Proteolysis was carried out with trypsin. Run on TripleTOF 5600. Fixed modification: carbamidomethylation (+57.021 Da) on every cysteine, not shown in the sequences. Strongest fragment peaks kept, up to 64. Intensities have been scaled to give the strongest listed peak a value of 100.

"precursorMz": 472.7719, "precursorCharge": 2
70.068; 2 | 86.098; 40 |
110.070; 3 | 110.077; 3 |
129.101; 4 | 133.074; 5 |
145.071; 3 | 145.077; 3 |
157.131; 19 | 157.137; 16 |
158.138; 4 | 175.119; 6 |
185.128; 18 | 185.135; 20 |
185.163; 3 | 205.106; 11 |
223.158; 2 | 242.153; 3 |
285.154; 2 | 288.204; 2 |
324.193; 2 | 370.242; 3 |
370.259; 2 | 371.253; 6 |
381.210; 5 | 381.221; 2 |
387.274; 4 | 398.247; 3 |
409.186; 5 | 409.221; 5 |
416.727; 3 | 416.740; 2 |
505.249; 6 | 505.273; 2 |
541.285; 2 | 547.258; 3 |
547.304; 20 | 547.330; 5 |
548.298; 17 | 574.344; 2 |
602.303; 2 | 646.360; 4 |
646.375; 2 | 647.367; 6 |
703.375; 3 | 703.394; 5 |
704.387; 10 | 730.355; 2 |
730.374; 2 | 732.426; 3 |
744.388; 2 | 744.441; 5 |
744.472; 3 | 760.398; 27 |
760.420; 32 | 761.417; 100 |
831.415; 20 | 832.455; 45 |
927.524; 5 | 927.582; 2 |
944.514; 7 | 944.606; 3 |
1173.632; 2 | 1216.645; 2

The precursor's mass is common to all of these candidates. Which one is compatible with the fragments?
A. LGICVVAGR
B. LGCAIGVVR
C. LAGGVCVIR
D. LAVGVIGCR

C

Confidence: 99%
Ion assignments: 86.098 imm. L/I, 760.420 y7, 547.304 y4, 157.131 a2, 185.128 b2, 175.119 y1, 703.394 y6, 387.274 y3, 398.247 b5, 242.153 b3, 370.242 y3-NH3, 288.204 y2, 646.375 y5